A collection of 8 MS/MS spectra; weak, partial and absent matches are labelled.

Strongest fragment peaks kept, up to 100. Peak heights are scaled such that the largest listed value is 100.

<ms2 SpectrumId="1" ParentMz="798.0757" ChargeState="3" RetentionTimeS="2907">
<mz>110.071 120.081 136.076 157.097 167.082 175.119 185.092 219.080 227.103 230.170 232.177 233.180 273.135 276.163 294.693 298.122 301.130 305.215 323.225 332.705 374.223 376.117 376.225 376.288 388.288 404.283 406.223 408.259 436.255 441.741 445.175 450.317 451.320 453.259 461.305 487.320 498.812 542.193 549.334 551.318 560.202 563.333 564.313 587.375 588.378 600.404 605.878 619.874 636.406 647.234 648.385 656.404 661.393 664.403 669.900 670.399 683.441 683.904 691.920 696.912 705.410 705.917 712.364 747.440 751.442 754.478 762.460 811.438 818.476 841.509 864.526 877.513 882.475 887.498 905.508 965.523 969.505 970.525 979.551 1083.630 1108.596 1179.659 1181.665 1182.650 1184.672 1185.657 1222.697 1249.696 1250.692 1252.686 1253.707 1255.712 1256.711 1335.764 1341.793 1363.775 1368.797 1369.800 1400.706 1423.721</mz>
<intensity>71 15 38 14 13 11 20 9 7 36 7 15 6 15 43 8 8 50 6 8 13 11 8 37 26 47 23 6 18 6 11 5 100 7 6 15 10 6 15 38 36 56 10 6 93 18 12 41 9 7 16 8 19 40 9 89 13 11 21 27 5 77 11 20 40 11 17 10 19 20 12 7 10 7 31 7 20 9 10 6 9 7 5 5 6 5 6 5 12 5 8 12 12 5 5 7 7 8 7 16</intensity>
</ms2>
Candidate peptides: {"(+304.21)-VM(+15.99)LM(+15.99)ASPSMEDLYHK(+304.21)": "99%"}
Mods: a TMTpro tag on the N-terminus, oxidation on M2, oxidation on M4 and a TMTpro tag on K15
Formula: C92[13C]14H172N20[15N]4O31S3
Matched intensity: 47%
Peak labels: y1 = 451.320 | y2 = 588.378 | y2++ = 294.693 | y3 = 751.442 | y3++ = 376.225 | y4 = 864.526 | y5 = 979.551 | y6 = 1108.596 | y9 = 1423.721 | y9++ = 712.364 | b1 = 404.283 | b2 = 551.318 | b3 = 664.403 | b4 = 811.438 | b5 = 882.475 | b6 = 969.505 | b2-CH4SO = 487.320 | b3-CH4SO = 600.404 | b4-CH4SO = 747.440 | b5-CH4SO = 818.476 | b6-CH4SO = 905.508 | a1 = 376.288 | a3 = 636.406 | internal-MED = 376.117 | internal-PSME = 445.175 | internal-PSMED = 560.202 | imm. H = 110.071 | imm. Y = 136.076 | tag ion = 305.215

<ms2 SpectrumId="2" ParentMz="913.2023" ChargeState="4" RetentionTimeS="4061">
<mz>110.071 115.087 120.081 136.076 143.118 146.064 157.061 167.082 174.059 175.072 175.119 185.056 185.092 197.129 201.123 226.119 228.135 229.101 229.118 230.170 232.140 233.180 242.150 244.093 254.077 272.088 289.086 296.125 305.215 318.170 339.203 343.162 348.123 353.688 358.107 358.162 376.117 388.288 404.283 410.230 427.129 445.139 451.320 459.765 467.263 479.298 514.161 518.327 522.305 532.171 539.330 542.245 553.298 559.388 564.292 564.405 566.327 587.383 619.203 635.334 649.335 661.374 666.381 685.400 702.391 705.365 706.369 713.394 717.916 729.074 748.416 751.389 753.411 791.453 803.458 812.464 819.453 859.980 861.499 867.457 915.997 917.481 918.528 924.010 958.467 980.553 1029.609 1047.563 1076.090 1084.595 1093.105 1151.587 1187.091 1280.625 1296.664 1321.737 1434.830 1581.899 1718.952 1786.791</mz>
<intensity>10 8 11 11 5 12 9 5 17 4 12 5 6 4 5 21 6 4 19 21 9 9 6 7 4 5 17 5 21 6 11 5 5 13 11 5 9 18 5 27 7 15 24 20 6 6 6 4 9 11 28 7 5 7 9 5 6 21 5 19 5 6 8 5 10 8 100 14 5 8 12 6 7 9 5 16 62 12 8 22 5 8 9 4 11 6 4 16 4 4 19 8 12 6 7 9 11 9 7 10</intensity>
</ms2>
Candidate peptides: {"(+42.01)-MDSSSSSSAAGLGAVDPQLQHFIEVETQK(+304.21)QR": "90%"}
Mods: acetylation on the N-terminus and a TMTpro tag on K29
Formula: C148[13C]7H250N42[15N]2O55S
Matched intensity: 28%
Peak labels: y1 = 175.119 | y8 = 1321.737 | y8++ = 661.374 | y9 = 1434.830 | y9++ = 717.916 | y10 = 1581.899 | y10++ = 791.453 | y11 = 1718.952 | y11++ = 859.980 | y12++ = 924.010 | y13++ = 980.553 | y15++ = 1093.105 | y15+++ = 729.074 | b1 = 174.059 | b2 = 289.086 | b3 = 376.117 | y15-NH3++ = 1084.595 | b3-H2O = 358.107 | b4-H2O = 445.139 | b5-H2O = 532.171 | b6-H2O = 619.203 | b19-NH3 = 1786.791 | a1 = 146.064 | a3 = 348.123 | internal-GLG = 228.135 | internal-AGL = 242.150 | internal-PQL = 339.203 | internal-GAVD = 343.162 | internal-EVE = 358.162 | internal-PQLQ = 467.263 | internal-PQLQHF = 751.389 | imm. H = 110.071 | imm. F = 120.081 | tag ion = 305.215

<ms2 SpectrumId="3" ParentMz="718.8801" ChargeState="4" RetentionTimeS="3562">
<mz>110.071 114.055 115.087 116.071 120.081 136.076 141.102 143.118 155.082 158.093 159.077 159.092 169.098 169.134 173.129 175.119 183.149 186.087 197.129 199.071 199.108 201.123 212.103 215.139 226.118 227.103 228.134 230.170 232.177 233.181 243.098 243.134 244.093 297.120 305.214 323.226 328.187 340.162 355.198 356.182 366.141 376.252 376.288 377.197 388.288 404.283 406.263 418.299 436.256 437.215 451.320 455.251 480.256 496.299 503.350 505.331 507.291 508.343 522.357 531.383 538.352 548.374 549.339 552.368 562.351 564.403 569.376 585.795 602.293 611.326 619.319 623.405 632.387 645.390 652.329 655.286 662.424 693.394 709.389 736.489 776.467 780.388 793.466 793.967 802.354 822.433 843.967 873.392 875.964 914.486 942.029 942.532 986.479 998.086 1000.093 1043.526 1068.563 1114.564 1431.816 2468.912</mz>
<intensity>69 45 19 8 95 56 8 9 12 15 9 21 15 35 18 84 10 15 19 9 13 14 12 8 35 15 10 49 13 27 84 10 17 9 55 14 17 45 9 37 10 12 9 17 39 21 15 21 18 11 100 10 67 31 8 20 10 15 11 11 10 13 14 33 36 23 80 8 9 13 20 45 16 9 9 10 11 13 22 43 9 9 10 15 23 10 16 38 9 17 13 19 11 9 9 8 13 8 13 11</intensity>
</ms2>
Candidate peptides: {"(+42.01)-AELVQGQSAPVGM(+15.99)K(+304.21)AEGFVDALHR": "90%"}
Mods: acetylation on the N-terminus, oxidation on M13 and a TMTpro tag on K14
Formula: C119[13C]7H203N33[15N]2O39S
Matched intensity: 28%
Peak labels: y1 = 175.119 | y4 = 496.299 | y5 = 611.326 | y8 = 914.486 | y9 = 1043.526 | y10 = 1114.564 | y13++ = 875.964 | b1 = 114.055 | b2 = 243.098 | b3 = 356.182 | b4 = 455.251 | y1-NH3 = 158.093 | y13-CH4SO++ = 843.967 | a3 = 328.187 | internal-SAPV = 355.198 | internal-DALH = 437.215 | imm. H = 110.071 | imm. F = 120.081 | tag ion = 305.214

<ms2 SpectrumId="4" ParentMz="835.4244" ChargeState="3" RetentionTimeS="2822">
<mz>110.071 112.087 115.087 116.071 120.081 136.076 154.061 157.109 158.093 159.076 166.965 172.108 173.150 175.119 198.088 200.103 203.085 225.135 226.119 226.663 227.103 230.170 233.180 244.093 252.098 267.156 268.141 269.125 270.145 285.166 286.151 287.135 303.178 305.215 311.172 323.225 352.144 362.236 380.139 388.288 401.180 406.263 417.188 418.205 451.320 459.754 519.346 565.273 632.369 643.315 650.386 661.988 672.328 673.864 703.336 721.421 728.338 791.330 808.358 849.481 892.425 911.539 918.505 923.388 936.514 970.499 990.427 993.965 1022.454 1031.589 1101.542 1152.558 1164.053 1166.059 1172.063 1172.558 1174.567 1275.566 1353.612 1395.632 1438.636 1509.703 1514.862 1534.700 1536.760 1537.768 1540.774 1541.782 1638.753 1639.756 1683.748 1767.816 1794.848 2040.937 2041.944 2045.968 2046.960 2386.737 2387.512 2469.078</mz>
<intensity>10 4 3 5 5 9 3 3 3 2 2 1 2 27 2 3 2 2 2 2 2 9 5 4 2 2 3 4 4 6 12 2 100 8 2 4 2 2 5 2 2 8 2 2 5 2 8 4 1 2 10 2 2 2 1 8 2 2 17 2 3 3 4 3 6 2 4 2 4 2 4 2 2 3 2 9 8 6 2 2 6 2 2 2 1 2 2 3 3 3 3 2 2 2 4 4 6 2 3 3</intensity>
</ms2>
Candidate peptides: {"(+304.21)-TLMAQSIYGGRVDNEFDQR": "99%"}
Mods: a TMTpro tag on the N-terminus
Formula: C101[13C]7H171N29[15N]2O35S
Matched intensity: 63%
Peak labels: y1 = 175.119 | y2 = 303.178 | y3 = 418.205 | y4 = 565.273 | y6 = 808.358 | y7 = 923.388 | y8 = 1022.454 | y12++ = 728.338 | y15++ = 892.425 | b1 = 406.263 | b2 = 519.346 | b3 = 650.386 | b4 = 721.421 | b5 = 849.481 | b6 = 936.514 | b15++ = 970.499 | b17++ = 1101.542 | y1-H2O = 157.109 | y1-NH3 = 158.093 | y2-H2O = 285.166 | y2-NH3 = 286.151 | y3-NH3 = 401.180 | y6-NH3 = 791.330 | y11-NH3 = 1275.566 | y12-NH3 = 1438.636 | y14-NH3 = 1638.753 | b6-H2O = 918.505 | b7-H2O = 1031.589 | internal-AQ-CO = 172.108 | internal-AQ = 200.103 | internal-MA = 203.085 | internal-NE = 244.093 | internal-AQS-H2O = 269.125 | internal-AQS = 287.135 | imm. R-NH3 = 112.087 | imm. F = 120.081 | imm. Y = 136.076 | tag ion = 305.215 | y14-NH3 iso1 = 1639.756

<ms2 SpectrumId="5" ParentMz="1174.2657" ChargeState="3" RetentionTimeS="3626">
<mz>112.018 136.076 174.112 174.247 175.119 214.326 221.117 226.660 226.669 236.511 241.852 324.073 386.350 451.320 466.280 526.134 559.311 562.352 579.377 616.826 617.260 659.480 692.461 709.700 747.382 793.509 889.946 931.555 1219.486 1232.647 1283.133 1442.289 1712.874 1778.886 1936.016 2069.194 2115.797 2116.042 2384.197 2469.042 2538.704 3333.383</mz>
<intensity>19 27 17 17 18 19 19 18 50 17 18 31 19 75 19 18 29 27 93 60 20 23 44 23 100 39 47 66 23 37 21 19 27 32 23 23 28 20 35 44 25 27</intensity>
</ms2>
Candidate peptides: {"(+304.21)-RLLEDGEDFNLGDALDSSNSM(+15.99)QTIQK(+304.21)": "90%"}
Mods: a TMTpro tag on the N-terminus, oxidation on M21 and a TMTpro tag on K26
Formula: C136[13C]14H244N36[15N]4O54S
Matched intensity: 49%
Peak labels: y1 = 451.320 | y2 = 579.377 | y3 = 692.461 | y4 = 793.509 | b5 = 931.555 | b5++ = 466.280 | b7++ = 559.311 | b8 = 1232.647 | b8++ = 616.826 | b10++ = 747.382 | b13 = 1778.886 | b13++ = 889.946 | y2-NH3 = 562.352

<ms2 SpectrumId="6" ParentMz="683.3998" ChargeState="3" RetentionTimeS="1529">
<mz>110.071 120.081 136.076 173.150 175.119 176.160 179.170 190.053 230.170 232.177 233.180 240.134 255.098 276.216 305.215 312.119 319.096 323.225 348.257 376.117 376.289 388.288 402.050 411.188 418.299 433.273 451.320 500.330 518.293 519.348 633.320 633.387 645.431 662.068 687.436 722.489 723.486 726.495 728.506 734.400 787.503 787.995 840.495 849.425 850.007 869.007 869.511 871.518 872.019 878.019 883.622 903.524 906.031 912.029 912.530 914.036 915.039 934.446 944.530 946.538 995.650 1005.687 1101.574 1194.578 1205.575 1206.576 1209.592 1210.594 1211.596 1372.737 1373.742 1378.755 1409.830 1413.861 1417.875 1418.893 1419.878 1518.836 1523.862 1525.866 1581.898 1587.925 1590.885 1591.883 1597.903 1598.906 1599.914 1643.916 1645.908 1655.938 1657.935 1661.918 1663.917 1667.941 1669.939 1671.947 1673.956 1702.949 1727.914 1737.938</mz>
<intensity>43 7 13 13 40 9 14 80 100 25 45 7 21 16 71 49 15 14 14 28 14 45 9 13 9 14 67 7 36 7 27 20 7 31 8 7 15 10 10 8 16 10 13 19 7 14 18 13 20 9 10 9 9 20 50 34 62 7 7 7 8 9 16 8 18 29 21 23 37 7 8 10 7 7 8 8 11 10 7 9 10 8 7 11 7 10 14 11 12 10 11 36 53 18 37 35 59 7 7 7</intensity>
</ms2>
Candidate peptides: {"(+42.01)-M(+15.99)EGVEEK(+304.21)K(+304.21)K(+304.21)": "90%"}
Mods: acetylation on the N-terminus, oxidation on M1, a TMTpro tag on K7, a TMTpro tag on K8 and a TMTpro tag on K9
Formula: C71[13C]21H157N15[15N]6O27S
Matched intensity: 21%
Peak labels: y1 = 451.320 | y2 = 883.622 | y5++ = 787.503 | b1 = 190.053 | b2 = 319.096 | b3 = 376.117 | b2-CH4SO = 255.098 | b3-CH4SO = 312.119 | b4-CH4SO = 411.188 | b7-CH4SO = 1101.574 | precursor-CH4SO+++ = 662.068 | tag ion = 305.215

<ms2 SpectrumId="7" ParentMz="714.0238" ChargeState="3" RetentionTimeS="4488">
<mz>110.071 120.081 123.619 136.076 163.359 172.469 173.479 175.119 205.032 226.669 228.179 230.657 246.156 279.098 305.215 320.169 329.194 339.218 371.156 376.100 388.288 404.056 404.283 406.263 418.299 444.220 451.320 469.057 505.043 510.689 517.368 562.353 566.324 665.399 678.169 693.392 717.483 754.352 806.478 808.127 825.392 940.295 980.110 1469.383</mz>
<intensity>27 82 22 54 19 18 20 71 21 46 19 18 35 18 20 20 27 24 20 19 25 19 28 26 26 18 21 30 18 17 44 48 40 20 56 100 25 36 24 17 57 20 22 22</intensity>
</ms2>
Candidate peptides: {"(+304.21)-TVGMLSNM(+15.99)IAFYDMAR": "65%", "(+304.21)-TVGMLSNMIAFYDM(+15.99)AR": "25%"}
Peak labels for the first candidate: y1 = 175.119 | y2 = 246.156 | b1 = 406.263 | b3 = 562.353 | b4 = 693.392 | b5 = 806.478 | a4 = 665.399 | imm. F = 120.081 | imm. Y = 136.076 | tag ion = 305.215

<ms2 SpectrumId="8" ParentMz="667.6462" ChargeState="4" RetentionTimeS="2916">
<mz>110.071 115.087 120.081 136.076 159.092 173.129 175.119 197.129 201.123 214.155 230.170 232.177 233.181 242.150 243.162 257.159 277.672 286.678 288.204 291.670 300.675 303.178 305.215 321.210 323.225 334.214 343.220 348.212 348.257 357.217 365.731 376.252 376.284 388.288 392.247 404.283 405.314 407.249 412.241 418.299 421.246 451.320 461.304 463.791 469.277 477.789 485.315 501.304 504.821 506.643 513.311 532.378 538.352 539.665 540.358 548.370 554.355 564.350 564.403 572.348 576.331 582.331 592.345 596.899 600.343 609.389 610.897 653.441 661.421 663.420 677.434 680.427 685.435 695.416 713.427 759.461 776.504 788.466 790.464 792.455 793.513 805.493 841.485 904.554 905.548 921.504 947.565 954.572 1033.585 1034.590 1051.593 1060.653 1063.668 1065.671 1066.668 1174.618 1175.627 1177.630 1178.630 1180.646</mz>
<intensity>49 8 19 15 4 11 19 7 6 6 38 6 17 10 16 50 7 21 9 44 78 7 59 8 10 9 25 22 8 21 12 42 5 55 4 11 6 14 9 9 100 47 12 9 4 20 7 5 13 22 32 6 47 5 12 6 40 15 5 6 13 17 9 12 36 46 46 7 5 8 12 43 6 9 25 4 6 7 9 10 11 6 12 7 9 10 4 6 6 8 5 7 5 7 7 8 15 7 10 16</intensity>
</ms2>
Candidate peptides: {"(+304.21)-AHSIQIMK(+304.21)VEEIAASK(+304.21)": "99%"}
Mods: a TMTpro tag on the N-terminus, a TMTpro tag on K8 and a TMTpro tag on K16
Formula: C100[13C]21H206N24[15N]6O33S
Matched intensity: 59%
Peak labels: y1 = 451.320 | y2 = 538.352 | y3 = 609.389 | y4 = 680.427 | y5 = 793.513 | y7 = 1051.593 | b1 = 376.252 | b2 = 513.311 | b2++ = 257.159 | b3 = 600.343 | b3++ = 300.675 | b4 = 713.427 | b4++ = 357.217 | b5 = 841.485 | b5++ = 421.246 | b6 = 954.572 | b6++ = 477.789 | b8++ = 759.461 | b8+++ = 506.643 | b9+++ = 539.665 | y7-H2O = 1033.585 | b3-H2O = 582.331 | b3-H2O++ = 291.670 | b4-H2O = 695.416 | b4-H2O++ = 348.212 | b5-H2O++ = 412.241 | b6-NH3++ = 469.277 | a1 = 348.257 | a2 = 485.315 | a3 = 572.348 | a4 = 685.435 | internal-SI-CO = 173.129 | internal-SI = 201.123 | internal-IQ-CO = 214.155 | internal-IQ = 242.150 | internal-K(+304.21)V = 532.378 | internal-MK(+304.21) = 564.350 | internal-K(+304.21)VE = 661.421 | internal-MK(+304.21)V = 663.420 | internal-IMK(+304.21) = 677.434 | internal-IMK(+304.21)V = 776.504 | internal-K(+304.21)VEE = 790.464 | internal-QIMK(+304.21) = 805.493 | imm. H = 110.071 | tag ion = 305.215

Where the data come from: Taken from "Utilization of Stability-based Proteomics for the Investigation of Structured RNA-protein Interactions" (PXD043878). Organism: Homo sapiens. Experimental condition: strain: LNCaP; material: nuclear lysate. Enzyme used for proteolysis: trypsin. Which instrument and fragmentation? Orbitrap Exploris 480 and HCD.